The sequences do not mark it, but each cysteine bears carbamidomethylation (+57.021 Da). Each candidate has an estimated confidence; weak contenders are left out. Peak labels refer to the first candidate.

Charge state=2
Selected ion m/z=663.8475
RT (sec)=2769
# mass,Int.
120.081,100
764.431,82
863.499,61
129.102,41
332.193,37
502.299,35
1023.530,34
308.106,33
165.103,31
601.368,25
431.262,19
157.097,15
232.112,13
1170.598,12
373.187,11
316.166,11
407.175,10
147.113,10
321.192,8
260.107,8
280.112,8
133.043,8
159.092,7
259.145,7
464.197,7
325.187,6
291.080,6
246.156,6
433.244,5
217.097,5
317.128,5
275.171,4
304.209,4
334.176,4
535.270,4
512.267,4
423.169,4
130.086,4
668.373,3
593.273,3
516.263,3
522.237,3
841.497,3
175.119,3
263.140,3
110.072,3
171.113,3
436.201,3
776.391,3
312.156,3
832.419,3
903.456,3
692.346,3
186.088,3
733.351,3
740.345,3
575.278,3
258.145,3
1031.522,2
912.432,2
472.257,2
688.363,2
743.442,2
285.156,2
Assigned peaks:
mz,ion
147.113,y1 +K
275.171,y2 +Q
332.193,y3 +G
431.262,y4 +V
502.299,y5 +A
601.368,y6 +V
764.431,y7 +Y
863.499,y8 +V
1023.530,y9 +C
512.267,y9^2
1170.598,y10 +F
157.097,b2 +GV
464.197,b4 +FC
130.086,y1-NH3
258.145,y2-NH3
129.102,a2
436.201,a4
171.113,VA internal
186.088,GQ internal
232.112,CV-CO internal
260.107,CV internal
263.140,VY internal
280.112,FC-CO internal
285.156,VGQ internal
308.106,FC internal
334.176,YVA internal
407.175,VFC internal
423.169,CVY internal
433.244,VYVA internal
522.237,CVYV internal
120.081,imm F
133.043,imm C(cam)
Candidate peptides:
1) GVFCVYVAVGQK (99%)
Chemical formula: C61H95N15O16S
Precursor mass error: +0.2 ppm
Share of listed intensity explained: 78%
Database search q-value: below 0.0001
Protein match: ATP synthase subunit alpha (atpA, Q0K5M5)
Protein's organism: Cupriavidus necator
Observed mass: 1325.680 Da

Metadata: The sample originates from Cupriavidus necator H16. Conditions of this sample: strain: H16 (DSM 428); genome: GCA_000009285.2; material: whole cells; setting: chemostat steady state; medium: minimal medium, ammonium limitation (fructose carbon source); dilution rate: 0.25 per hour. Proteins were cut into peptides with trypsin. Fragmentation by HCD; spectra measured on Q Exactive HF.